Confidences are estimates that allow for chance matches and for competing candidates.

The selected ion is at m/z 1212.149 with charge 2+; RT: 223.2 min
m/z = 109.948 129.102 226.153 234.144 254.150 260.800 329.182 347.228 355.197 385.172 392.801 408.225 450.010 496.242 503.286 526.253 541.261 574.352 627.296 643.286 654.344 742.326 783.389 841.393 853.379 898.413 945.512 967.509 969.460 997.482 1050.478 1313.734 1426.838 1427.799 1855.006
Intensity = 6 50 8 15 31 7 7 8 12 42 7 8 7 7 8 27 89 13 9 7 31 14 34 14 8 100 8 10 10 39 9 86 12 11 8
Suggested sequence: [Carbamidomethyl]-VPTADLEDVLPLAEDITNILSK
Conf.: 0.75
Lower-ranked matches: none found
Observed mass: 2422.283 Da
Peak identities:
234.14 y2
347.23 y3
574.35 y5
1313.73 y12
254.15 b2
355.20 b3
541.26 b5
654.34 b6
783.39 b7
898.41 b8
997.48 b9
408.23 b4-H2O
129.10 a1
226.15 a2
329.18 internal-ITN
385.17 internal-PTAD
526.25 internal-PLAED
627.30 internal-PTADLE

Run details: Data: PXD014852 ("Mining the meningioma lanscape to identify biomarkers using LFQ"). The sample material stems from Homo sapiens. Snap-frozen tissue washed in PBS, lysed in 8 M urea with sonication, trypsin digested, C18 cleanup; 1 µg peptides on nano-LC Q Exactive, 240 min gradient, label-free DDA. Recorded for this sample: material: brain tumor tissue; clinical group: meningioma. Proteins were digested with trypsin. Fragmentation by HCD; spectra measured on Q Exactive.